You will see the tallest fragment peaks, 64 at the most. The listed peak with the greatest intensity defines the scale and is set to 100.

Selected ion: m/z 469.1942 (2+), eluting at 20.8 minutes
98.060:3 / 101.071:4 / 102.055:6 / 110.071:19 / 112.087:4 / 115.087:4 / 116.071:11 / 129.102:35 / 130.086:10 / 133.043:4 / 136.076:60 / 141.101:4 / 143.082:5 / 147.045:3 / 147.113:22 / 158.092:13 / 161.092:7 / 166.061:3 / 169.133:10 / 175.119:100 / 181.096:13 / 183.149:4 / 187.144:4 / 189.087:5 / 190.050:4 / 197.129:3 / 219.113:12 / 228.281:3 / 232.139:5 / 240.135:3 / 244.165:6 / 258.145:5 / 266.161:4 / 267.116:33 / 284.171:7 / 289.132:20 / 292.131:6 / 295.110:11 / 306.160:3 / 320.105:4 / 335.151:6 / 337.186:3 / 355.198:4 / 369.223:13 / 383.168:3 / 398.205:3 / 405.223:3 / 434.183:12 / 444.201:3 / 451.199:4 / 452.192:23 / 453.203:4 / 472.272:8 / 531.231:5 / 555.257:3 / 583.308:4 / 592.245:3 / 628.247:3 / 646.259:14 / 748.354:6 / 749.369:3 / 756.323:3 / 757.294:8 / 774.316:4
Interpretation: YQDSC(+57.02)HK
Confidence: 0.99
Runners-up: none in contention
PTMs: carbamidomethylation on C5
Chemical formula: C38H56N12O14S
Error: -2.3 ppm
Intensity explained: 33%
Bonds covered: 6 of 6
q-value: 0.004
Peptide ends: one end was not made by the enzyme
Residues the ladder does not order: none
Marked peaks:
imm. Q 101.071
imm. H 110.071
y1-H2O 129.102
y1-NH3 130.086
imm. C(cam) 133.043
imm. Y 136.076
y1 147.113
y2-H2O 266.161
y2 284.171
b2 292.131
y3 444.201
y4 531.231
y5-H2O 628.247
y5 646.259
y6-NH3 757.294
y6 774.316

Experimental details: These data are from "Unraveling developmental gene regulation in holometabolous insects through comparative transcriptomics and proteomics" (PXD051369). The sample was obtained from Bombyx mori. The sample: material: whole animal; time: egg, freshly laid (white); stage: egg. Enzyme used for proteolysis: trypsin. For these measurements the instrument was Orbitrap Exploris 480 and fragmentation was done by HCD.